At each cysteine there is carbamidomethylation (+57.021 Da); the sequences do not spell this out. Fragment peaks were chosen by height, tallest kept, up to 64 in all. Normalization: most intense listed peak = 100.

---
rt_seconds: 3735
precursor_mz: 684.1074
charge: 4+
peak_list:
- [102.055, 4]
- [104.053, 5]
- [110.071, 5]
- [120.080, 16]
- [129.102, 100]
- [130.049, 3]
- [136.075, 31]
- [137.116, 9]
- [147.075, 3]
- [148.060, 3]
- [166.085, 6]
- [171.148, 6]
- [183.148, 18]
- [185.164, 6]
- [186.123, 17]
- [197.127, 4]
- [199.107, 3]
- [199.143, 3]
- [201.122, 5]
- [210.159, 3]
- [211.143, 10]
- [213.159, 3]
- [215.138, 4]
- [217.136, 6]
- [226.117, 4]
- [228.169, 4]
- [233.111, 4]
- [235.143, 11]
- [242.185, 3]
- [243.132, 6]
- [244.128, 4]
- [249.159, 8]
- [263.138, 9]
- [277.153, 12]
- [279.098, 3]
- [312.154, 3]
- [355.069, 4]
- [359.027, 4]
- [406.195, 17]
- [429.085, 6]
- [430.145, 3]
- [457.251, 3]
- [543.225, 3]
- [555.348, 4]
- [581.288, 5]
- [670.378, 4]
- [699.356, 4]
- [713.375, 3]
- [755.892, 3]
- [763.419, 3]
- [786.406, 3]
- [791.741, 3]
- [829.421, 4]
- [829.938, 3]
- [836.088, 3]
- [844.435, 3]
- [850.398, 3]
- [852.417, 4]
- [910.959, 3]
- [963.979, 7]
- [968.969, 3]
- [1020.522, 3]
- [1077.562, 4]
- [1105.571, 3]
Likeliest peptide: KVVLDDKDYFLFRDGDILGKYVD - 99%
Chemical formula: C127H193N29O38
Monoisotopic mass: 2732.4061 Da
Intensity explained: 25%
Source protein: 10 kDa heat shock protein, mitochondrial (HSPE1, P61604)
Position in protein: 80-102
Species: Homo sapiens
Observed mass: 2732.400 Da
Residues the ladder does not order: K1-V2, V3-D5, K7-D8, F12-D16, K20-Y21, V22-D23
What each peak is:
233.111: y2
581.288: y5
699.356: y12^2
755.892: y13^2
829.421: y14^2
910.959: y15^2
836.088: y21^3
228.169: b2
555.348: b5
670.378: b6
457.251: b8^2
963.979: b16^2
1020.522: b17^2
1105.571: b19^2
210.159: b2-H2O
211.143: b2-NH3
120.080: immonium F
136.075: immonium Y

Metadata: The sample originates from Homo sapiens. Sample details: material: cell lysate; method: SILAC, Q Exactive; silac pair: MCF-10A vs MCF-7. Fragmentation type: HCD.